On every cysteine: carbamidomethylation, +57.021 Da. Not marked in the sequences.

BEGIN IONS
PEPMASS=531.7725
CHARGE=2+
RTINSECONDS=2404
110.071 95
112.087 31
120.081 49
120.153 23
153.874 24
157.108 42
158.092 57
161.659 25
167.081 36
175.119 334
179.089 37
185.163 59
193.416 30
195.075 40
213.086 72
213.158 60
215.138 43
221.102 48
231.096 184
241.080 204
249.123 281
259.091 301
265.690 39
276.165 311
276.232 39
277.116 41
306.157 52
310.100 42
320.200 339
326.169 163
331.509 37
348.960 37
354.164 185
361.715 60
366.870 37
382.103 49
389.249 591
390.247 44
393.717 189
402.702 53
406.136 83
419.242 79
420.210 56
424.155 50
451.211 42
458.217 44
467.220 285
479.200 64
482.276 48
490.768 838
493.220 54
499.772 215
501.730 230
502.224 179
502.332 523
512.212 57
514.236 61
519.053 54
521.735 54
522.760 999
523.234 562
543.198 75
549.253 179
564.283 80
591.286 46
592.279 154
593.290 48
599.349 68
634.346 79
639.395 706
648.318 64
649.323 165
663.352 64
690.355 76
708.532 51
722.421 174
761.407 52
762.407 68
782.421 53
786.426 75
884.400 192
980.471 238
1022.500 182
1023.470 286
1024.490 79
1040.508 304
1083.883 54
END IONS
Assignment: EFM[Oxidation]HILTR, probability 99%
Chemical formula: C47H75N13O13S; Monoisotopic mass: 1061.5328 Da; Precursor mass error: -2.2 ppm; Matched intensity: 41%; Bond coverage: 6 of 7; Residues whose order the peaks leave open: E1-F2
Peaks accounted for: 522.76 precursor-H2O++, 639.40 y5, 389.25 y3, 502.33 y4, 320.20 y5++, 175.12 y1, 276.17 y2, 249.12 a2, 499.77 precursor-CH4SO++, 393.72 y6++, 110.07 imm H, 406.14 b3-H2O, 786.43 y6, 543.20 b4-H2O, 361.72 y6-CH4SO++, 158.09 y1-NH3, 424.16 b3, 120.08 imm F, 157.11 y1-H2O, 277.12 b2, 112.09 imm R-NH3

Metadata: This one is from Homo sapiens. For these spectra the fragmentation method was HCD.